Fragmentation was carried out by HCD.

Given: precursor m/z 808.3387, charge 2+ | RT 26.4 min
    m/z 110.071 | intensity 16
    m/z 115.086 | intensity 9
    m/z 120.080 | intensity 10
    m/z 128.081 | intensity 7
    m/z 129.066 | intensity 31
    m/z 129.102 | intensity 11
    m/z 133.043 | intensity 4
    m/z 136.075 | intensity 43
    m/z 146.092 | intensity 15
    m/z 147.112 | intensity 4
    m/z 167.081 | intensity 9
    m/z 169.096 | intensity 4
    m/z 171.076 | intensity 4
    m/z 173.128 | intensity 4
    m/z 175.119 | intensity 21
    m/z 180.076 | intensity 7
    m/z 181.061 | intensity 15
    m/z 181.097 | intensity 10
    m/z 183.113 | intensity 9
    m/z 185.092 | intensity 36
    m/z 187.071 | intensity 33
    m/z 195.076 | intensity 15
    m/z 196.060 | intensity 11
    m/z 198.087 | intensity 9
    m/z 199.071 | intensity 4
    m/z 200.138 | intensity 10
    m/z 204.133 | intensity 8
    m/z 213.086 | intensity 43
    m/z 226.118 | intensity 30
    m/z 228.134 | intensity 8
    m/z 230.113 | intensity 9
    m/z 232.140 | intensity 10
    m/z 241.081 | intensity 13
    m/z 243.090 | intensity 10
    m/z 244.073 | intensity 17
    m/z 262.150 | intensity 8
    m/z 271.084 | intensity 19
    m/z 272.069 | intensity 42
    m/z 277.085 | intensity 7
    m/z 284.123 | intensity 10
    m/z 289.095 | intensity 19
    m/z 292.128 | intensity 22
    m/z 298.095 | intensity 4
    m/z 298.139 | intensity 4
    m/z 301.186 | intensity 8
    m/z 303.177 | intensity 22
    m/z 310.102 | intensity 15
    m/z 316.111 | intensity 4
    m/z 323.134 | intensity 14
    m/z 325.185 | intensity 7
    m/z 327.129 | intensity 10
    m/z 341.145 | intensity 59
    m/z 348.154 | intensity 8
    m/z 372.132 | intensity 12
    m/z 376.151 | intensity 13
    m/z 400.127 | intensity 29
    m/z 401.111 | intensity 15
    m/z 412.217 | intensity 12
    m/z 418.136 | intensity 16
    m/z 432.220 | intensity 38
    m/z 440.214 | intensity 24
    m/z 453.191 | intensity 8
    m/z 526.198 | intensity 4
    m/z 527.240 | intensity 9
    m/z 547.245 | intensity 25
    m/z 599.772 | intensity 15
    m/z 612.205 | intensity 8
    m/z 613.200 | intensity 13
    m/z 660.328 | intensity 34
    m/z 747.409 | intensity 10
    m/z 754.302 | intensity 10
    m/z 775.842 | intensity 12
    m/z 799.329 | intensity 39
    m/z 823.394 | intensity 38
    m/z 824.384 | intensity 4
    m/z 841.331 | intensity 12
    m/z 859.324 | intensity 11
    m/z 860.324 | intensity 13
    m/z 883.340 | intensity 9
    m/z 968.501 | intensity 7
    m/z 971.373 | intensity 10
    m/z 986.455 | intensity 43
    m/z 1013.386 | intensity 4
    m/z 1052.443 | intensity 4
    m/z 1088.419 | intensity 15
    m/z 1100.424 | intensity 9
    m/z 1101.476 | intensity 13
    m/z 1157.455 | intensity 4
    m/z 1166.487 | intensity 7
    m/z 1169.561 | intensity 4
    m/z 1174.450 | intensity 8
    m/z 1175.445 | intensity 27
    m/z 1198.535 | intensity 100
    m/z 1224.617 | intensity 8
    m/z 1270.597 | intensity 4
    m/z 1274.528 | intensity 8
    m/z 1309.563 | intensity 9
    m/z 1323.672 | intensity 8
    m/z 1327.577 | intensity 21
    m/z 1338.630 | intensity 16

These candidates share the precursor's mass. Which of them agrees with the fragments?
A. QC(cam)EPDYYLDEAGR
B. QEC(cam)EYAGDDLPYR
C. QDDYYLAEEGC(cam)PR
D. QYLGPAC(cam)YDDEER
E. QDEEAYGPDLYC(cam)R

A fits best. Series b and y, matched ions: 14 for A, 4 for B, 1 for C, 2 for D and 1 for E.

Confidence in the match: 99%
Ions assigned: 1198.535 [y10]; 136.075 [Y immonium]; 986.455 [y8]; 213.086 [PD internal]; 272.069 [b2-17]; 799.329 [parent-18^2]; 432.220 [y4]; 823.394 [y7]; 185.092 [PD-28 internal]; 660.328 [y6]; 129.066 [AG internal]; 400.127 [b3-18]; 547.245 [y5]; 440.214 [YYL internal]; 303.177 [y3]; 175.119 [y1]; 1327.577 [y11]; 289.095 [b2]; 271.084 [b2-18]; 418.136 [b3]; 401.111 [b3-17]; 599.772 [y10^2]; 1101.476 [y9]; 376.151 [PDY internal]; 232.140 [y2]; 1309.563 [y11-18]; 612.205 [b5-18]; 133.043 [C(cam) immonium]; 316.111 [DEA internal]